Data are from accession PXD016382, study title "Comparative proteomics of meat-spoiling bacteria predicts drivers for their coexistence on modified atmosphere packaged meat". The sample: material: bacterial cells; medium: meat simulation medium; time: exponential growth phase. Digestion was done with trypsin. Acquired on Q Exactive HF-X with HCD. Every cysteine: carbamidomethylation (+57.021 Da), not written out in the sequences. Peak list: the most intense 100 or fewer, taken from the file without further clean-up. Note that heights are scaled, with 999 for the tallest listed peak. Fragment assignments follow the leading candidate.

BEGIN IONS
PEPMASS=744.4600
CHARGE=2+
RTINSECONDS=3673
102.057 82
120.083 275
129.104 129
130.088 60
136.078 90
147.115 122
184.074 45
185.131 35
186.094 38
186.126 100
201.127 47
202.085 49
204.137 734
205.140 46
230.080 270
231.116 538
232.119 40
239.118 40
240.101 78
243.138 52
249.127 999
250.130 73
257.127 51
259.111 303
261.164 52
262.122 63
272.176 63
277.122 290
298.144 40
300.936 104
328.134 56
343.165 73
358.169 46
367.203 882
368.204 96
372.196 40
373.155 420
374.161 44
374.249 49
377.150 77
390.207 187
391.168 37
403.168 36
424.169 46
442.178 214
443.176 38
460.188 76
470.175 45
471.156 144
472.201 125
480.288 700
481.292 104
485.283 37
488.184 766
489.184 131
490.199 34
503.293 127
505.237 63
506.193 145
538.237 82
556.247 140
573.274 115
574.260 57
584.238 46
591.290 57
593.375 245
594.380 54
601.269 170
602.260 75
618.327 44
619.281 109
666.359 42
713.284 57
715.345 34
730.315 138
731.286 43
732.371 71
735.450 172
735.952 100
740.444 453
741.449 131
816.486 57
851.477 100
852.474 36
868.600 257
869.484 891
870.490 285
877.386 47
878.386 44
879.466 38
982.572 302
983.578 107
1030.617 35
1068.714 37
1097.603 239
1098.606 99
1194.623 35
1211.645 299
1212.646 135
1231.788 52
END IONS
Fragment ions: 147.115 is y1; 868.600 is y8; 1068.714 is y10; 1231.788 is y11; 257.127 is b2; 129.104 is y1-H2O; 130.088 is y1-NH3; 201.127 is y2-NH3; 239.118 is b2-H2O; 240.101 is b2-NH3; 403.168 is b3-NH3; 490.199 is b4-NH3; 735.450 is parent-H2O++; 136.078 is imm Y; 735.952 is parent-H2O++ 13C
Leading candidate: QQYSIPIILLTAK (90%)
Bonds covered: 4 of 12
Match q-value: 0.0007
Residues the ladder does not order: S4-I5, P6-A12